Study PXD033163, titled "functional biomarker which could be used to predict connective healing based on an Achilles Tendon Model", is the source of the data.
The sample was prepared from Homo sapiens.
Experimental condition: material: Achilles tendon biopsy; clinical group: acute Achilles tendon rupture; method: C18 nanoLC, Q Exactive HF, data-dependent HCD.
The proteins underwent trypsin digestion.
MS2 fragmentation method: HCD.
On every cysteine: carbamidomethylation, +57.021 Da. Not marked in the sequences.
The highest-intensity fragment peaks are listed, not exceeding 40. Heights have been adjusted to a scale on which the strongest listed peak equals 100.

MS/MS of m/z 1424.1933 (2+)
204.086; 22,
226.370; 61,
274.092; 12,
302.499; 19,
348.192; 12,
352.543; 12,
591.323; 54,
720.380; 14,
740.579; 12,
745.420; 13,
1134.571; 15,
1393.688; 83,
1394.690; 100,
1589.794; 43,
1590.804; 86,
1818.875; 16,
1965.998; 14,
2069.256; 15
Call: AYYNGISLFNNPVPYWEVQ[Deamidated]PATFR
Estimated confidence: 90%
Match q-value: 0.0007
From protein: Biglycan (BGN, P21810)
Position in protein: 330-353
Organism: Homo sapiens
Observed mass: 2846.372 Da
Residues whose order the peaks leave open: A1-L8, P12-V13, P14-Y15, W16-V18, P20-R24
Peak identities:
* 1394.690 = y11
* 1590.804 = y13
* 591.323 = y5
* 1818.875 = y15
* 1134.571 = y9
* 1965.998 = y16
* 720.380 = y6
* 348.192 = internal-SLF